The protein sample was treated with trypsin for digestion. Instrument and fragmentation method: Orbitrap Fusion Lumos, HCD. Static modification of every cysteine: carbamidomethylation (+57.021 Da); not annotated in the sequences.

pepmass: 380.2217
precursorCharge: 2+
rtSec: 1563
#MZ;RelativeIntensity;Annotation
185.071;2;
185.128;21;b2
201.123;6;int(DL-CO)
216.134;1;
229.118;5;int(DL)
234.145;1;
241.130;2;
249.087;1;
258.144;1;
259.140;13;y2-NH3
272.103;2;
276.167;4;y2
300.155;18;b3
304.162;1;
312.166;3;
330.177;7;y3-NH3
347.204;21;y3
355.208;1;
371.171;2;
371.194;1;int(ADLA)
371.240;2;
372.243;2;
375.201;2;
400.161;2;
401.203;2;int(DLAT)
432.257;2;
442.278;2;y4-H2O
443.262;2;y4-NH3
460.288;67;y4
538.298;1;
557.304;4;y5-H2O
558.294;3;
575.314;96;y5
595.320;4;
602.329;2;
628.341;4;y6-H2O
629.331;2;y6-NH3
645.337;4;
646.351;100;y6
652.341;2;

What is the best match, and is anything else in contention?
- IADLATR (0.99)

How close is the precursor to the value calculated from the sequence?
Calculated m/z: 380.2216; error: +0.3 ppm.

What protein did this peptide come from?
GOLD domain-containing protein (CTHT_0045130, G0S9A5, Chaetomium thermophilum), residues 145 to 151.

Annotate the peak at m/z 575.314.
That's y5 at m/z 575.314, in other words the last 5 residues (DLATR), charge 1+.